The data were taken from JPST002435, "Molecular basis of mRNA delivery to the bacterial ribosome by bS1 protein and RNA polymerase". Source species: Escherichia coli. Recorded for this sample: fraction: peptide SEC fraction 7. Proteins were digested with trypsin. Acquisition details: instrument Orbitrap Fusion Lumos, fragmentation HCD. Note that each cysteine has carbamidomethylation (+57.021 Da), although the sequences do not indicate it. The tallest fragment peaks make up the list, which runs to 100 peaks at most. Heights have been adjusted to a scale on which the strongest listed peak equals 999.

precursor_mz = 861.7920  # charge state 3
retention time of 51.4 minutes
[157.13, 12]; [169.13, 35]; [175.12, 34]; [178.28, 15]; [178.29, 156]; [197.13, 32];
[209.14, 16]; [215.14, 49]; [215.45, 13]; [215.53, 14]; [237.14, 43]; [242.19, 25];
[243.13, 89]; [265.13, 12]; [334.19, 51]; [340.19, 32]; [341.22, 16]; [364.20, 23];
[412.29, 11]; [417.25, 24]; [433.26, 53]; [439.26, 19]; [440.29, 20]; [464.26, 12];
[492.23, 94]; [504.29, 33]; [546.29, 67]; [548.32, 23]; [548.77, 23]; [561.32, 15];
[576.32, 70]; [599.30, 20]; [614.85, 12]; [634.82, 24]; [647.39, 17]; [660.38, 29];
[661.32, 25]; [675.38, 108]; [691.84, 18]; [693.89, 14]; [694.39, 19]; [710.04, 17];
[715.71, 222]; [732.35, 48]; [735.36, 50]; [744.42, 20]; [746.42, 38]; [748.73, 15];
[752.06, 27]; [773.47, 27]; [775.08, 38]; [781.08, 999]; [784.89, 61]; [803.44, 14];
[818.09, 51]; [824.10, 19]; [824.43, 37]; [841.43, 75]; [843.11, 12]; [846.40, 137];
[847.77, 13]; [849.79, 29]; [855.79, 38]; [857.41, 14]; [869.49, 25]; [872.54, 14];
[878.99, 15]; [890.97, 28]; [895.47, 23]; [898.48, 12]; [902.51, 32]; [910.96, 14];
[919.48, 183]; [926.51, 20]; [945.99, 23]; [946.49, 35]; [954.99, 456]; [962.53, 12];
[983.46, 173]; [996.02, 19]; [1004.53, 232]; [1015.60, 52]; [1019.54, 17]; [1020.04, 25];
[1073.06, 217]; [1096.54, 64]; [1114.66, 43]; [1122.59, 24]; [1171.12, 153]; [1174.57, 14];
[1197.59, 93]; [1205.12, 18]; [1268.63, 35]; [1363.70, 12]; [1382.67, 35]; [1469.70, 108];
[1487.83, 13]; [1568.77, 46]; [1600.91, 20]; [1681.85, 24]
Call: LEPVHVAGVLVSNATLHNADEIER
Posterior probability: 0.99
PTMs: none; Formula: C112H183N33O37; Bond coverage: 22 of 23; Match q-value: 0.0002; Protein: DNA ligase (ligA, Q8XBL5); Residues: 343-366; Organism: Escherichia coli; Measured neutral mass: 2582.354 Da
Peaks accounted for: 175.12 -> y(1) +R, 417.25 -> y(3) +IE, 546.29 -> y(4) +E, 661.32 -> y(5) +D, 732.35 -> y(6) +A, 846.40 -> y(7) +N, 983.46 -> y(8) +H, 492.23 -> y(8)^2, 1096.54 -> y(9) +L, 548.77 -> y(9)^2, 1197.59 -> y(10) +T, 599.30 -> y(10)^2, 1268.63 -> y(11) +A, 634.82 -> y(11)^2, 1382.67 -> y(12) +N, 691.84 -> y(12)^2, 1469.70 -> y(13) +S, 735.36 -> y(13)^2, 1568.77 -> y(14) +V, 784.89 -> y(14)^2, 1681.85 -> y(15) +L, 841.43 -> y(15)^2, 890.97 -> y(16)^2 +V, 919.48 -> y(17)^2 +G, 954.99 -> y(18)^2 +A, 1004.53 -> y(19)^2 +V, 1073.06 -> y(20)^2 +H, 1122.59 -> y(21)^2 +V, 748.73 -> y(21)^3, 1171.12 -> y(22)^2 +P, 781.08 -> y(22)^3, 824.10 -> y(23)^3 +E, 243.13 -> b(2) +LE, 340.19 -> b(3) +P, 439.26 -> b(4) +V, 576.32 -> b(5) +H, 675.38 -> b(6) +V, 746.42 -> b(7) +A, 803.44 -> b(8) +G, 902.51 -> b(9) +V, 1015.60 -> b(10) +L, 1114.66 -> b(11) +V, 693.89 -> b(14)^2 +SNA, 1487.83 -> b(15) +T, 744.42 -> b(15)^2, 1600.91 -> b(16) +L, 869.49 -> b(17)^2 +H, 926.51 -> b(18)^2 +N, 1019.54 -> b(20)^2 +AD, 1205.12 -> b(23)^2 +EIE, 910.96 -> y(17)-NH3^2, 945.99 -> y(18)-H2O^2, 946.49 -> y(18)-NH3^2, 996.02 -> y(19)-NH3^2, 215.14 -> a(2), 548.32 -> a(5), 647.39 -> a(6), 855.79 -> prec-H2O^3, 169.13 -> internal-PV-CO, 197.13 -> internal-PV, 209.14 -> internal-VH-CO, 237.14 -> internal-VH, 334.19 -> internal-PVH, 341.22 -> internal-AGVL, 433.26 -> internal-PVHV, 504.29 -> internal-PVHVA, 561.32 -> internal-PVHVAG, 694.39 -> b(14)^2+i, 824.43 -> y(23)^3+i, 1020.04 -> b(20)^2+i